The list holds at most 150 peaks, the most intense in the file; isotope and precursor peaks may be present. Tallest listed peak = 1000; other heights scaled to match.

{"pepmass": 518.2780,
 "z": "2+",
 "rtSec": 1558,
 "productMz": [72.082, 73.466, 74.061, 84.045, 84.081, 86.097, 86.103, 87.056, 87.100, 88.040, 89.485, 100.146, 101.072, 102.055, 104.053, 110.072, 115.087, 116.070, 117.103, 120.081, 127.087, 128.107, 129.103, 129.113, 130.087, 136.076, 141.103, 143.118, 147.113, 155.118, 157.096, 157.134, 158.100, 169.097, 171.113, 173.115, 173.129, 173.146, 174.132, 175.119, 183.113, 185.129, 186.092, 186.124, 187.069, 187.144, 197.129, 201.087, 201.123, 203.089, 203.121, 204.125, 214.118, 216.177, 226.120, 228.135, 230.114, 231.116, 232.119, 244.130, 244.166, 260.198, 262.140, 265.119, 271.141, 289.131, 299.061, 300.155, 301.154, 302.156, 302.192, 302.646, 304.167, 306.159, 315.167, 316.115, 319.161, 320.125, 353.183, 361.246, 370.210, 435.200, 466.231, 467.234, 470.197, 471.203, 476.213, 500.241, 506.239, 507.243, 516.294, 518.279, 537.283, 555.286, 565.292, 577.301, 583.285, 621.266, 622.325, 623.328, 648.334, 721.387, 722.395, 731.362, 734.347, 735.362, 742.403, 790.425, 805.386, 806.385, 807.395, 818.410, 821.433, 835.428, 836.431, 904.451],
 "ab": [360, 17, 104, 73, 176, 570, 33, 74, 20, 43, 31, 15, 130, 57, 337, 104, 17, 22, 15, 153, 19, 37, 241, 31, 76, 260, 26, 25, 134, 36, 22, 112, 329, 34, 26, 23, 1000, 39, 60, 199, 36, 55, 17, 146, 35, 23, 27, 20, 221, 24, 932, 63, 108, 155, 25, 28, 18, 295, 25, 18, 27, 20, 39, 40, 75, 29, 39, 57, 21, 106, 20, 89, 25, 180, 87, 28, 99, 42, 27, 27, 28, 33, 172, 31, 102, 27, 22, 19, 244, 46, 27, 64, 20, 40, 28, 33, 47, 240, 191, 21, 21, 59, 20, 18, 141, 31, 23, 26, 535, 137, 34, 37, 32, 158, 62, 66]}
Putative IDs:
#1 TVNVGVFGDK (prob. 0.99)
Chemical formula: C46H74N12O15 | Monoisotopic mass: 1034.5397 Da | Mass error: +1.7 ppm | Share of listed intensity explained: 35% | Bonds covered: 7 of 9 | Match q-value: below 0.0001 | Protein: Ras protein RABF2b (EmuJ_001004250, A0A068YG74) | Location: 6-15 | Measured neutral mass: 1034.541 Da | Order not shown by the fragments: T1-V2, G5-V6
Marked peaks: 72.082 (imm V), 74.061 (a(1)), 84.081 (imm K-NH3), 87.056 (imm N), 88.040 (imm D), 120.081 (imm F), 129.103 (y(1)-H2O), 130.087 (y(1)-NH3), 147.113 (y(1)), 173.129 (a(2)), 174.132 (a(2) iso1), 183.113 (b(2)-H2O), 201.123 (b(2)), 244.130 (y(2)-H2O), 262.140 (y(2)), 271.141 (int NVG), 301.154 (y(3)-H2O), 304.167 (int GVF), 315.167 (b(3)), 319.161 (y(3)), 320.125 (int FGD), 370.210 (int VNVG), 466.231 (y(4)), 467.234 (y(4) iso1), 518.279 (p^2), 622.325 (y(6)), 623.328 (y(6) iso1), 721.387 (y(7)), 722.395 (y(7) iso1), 818.410 (y(8)-NH3), 835.428 (y(8)), 836.431 (y(8) iso1)

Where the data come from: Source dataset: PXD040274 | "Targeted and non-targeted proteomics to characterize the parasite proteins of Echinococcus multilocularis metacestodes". Sample origin: Echinococcus multilocularis. The sample: material: metacestode vesicle tissue; method: nanoLC C18, Q Exactive, data-dependent label-free. The digesting enzyme was trypsin. The spectra were recorded with HCD fragmentation.